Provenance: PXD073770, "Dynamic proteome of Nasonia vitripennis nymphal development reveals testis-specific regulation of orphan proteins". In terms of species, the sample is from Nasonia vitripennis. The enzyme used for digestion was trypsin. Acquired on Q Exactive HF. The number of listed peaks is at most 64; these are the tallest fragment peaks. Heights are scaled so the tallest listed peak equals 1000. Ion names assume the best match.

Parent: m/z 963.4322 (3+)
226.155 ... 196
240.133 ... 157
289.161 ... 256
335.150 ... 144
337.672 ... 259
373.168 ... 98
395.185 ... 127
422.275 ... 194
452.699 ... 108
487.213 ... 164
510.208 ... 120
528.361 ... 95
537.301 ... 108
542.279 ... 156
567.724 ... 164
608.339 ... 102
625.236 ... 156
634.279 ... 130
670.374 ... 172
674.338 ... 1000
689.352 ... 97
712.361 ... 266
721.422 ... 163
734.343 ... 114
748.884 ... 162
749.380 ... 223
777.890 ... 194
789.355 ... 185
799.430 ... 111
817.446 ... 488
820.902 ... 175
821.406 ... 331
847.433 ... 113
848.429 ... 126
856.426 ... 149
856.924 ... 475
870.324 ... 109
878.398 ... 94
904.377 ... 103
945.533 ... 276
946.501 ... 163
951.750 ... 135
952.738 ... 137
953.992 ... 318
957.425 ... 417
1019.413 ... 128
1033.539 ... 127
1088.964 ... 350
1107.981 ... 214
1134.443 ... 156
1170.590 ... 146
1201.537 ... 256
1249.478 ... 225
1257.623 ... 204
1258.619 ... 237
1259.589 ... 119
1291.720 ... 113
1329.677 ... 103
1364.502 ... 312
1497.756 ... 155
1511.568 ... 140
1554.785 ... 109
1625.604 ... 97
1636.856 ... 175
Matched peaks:
- y2, 335.150
- y5, 674.338
- y5^2, 337.672
- y6, 789.355
- y6^2, 395.185
- y7, 904.377
- y7^2, 452.699
- y8, 1019.413
- y8^2, 510.208
- y9, 1134.443
- y9^2, 567.724
- y10, 1249.478
- y10^2, 625.236
- y11, 1364.502
- y12, 1511.568
- y13, 1625.604
- y14^2, 870.324
- y18^2, 1088.964
- y20^2, 1201.537
- b3, 373.168
- b4, 487.213
- b6, 712.361
- b12^2, 689.352
- b19^2, 1107.981
- b2-H2O, 240.133
- precursor-H2O^3, 957.425
- int(PK), 226.155
Best candidate: EKDNPKPLNINNFDDDDDDPNKC[+57.0215]R
Posterior probability: 0.99
Modified residues: carbamidomethylation on C23 | Elemental formula: C118H182N36O47S | Calculated mass: 2887.2679 Da | Mass error: +2.4 ppm | Backbone bonds with an ion: 14 of 23 | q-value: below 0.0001 | Neutral mass: 2887.275 Da